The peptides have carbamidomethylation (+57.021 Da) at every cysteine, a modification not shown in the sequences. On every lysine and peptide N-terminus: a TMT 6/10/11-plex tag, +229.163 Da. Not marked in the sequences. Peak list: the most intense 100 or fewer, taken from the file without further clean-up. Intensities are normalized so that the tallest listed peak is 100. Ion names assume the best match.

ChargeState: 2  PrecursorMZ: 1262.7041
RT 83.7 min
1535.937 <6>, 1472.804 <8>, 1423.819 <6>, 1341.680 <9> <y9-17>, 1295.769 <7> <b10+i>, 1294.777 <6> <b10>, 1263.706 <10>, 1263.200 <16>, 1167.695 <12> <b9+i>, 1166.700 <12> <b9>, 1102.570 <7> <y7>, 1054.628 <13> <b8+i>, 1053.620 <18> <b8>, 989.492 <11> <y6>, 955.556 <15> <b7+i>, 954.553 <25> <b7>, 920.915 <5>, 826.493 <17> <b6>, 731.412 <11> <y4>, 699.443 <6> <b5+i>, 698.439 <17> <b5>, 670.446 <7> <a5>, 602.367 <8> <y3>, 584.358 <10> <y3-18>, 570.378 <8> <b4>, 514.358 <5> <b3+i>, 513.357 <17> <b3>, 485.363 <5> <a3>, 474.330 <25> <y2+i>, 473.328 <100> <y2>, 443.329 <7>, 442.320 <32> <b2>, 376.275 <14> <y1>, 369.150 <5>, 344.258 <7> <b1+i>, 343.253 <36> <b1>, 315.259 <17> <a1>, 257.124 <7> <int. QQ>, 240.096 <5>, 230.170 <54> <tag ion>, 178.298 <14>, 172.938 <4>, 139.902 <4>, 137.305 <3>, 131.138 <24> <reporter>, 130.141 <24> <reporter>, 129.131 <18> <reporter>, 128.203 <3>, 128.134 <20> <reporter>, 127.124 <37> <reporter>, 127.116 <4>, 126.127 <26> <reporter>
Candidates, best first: {"LVAGQQQVLQQLEEEEPK": "very strong, 99%"}
Modified residues: only the fixed ones | Calculated mass: 2523.3950 Da | Mass error: -0.5 ppm | From protein: 1-phosphatidylinositol 4,5-bisphosphate phosphodiesterase beta-3 (Plcb3, P51432) | Location: 1150-1167 | Stretches of unproven order: none

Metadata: Organisms in this study: Homo sapiens and Mus musculus. Conditions of this sample: method: TMT isobaric labelling, high pH reversed-phase fractionation, nanoLC-MS/MS DDA; fraction: fraction 10. Proteolytic enzyme: trypsin. Fragmentation used: HCD.